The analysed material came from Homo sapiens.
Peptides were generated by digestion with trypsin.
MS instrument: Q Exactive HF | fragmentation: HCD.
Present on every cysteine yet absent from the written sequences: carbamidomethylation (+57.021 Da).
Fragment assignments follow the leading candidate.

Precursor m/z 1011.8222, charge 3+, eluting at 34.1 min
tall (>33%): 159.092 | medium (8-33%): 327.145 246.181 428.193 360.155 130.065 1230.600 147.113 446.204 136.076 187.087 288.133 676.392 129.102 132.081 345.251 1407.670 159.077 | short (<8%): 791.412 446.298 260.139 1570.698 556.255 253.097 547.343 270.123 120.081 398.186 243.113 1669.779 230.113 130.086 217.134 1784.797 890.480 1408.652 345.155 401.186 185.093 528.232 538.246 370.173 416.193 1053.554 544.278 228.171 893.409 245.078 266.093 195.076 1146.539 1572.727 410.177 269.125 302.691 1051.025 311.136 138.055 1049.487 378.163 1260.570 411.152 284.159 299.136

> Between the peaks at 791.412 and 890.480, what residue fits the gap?
The peaks are 99.068 apart, matching valine (V) with residue mass 99.068.

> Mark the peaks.
immonium F at 120.081, y1-H2O at 129.102, y1-NH3 at 130.086, immonium Y at 136.076, y1 at 147.113, b2 at 159.077, immonium W at 159.092, y2-H2O at 228.171, internal TQ at 230.113, internal DE at 245.078, y2 at 246.181, internal TW-CO at 260.139, internal TW-H2O at 270.123, internal TW at 288.133, internal FY at 311.136, b3-H2O at 327.145, b3 at 345.155, y3 at 345.251, internal PFD at 360.155, internal YVD at 378.163, internal WTQ at 416.193, b4-H2O at 428.193, b4 at 446.204, y4 at 446.298, internal PFDLA at 544.278, y5 at 547.343, b5-H2O at 556.255, y6 at 676.392, y7 at 791.412, y8 at 890.480, y18 2+ at 1051.025, y9 at 1053.554, y21 2+ at 1230.600, y13 at 1572.727

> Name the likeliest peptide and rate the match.
GTWTQPFDLASTREENFYVDETTVVK
Confidence in the match: 99%

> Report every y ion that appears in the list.
y1, y2, y3, y4, y5, y6, y7, y8, y9, y13, y18 and y21.

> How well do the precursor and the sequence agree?
Calculated m/z: 1011.8207; error: +1.5 ppm.